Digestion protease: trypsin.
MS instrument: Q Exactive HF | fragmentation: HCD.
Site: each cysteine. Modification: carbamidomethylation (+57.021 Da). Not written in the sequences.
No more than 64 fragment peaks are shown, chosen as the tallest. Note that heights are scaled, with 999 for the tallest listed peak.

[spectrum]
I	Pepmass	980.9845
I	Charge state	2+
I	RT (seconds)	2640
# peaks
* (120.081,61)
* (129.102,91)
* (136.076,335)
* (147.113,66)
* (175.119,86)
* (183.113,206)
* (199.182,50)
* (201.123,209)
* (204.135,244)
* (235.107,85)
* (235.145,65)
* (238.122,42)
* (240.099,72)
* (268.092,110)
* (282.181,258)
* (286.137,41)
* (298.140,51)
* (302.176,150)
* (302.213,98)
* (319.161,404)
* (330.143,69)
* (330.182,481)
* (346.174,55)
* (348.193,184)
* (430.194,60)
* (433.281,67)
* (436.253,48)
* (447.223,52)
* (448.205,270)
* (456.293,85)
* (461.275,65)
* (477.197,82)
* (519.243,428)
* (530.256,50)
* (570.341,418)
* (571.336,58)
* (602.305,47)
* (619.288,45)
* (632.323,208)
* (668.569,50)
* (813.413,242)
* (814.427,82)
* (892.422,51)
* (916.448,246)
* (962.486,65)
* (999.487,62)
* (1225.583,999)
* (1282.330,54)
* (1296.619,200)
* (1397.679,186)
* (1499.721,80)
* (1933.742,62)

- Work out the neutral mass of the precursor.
  1959.954 Da [(m/z − 1.00728) × 2].

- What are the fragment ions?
  175.119: y1
456.293: y4
570.341: y5
999.487: y9
1225.583: y11
1296.619: y12
1397.679: y13
201.123: b2
962.486: b9
183.113: b2-H2O
282.181: b3-H2O
298.140: APE internal
136.076: Y immonium

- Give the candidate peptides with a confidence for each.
  1) VTVYTTAPEADQDNPIAR - 99%

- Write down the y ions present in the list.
  y1, y4, y5, y9, y11, y12 and y13.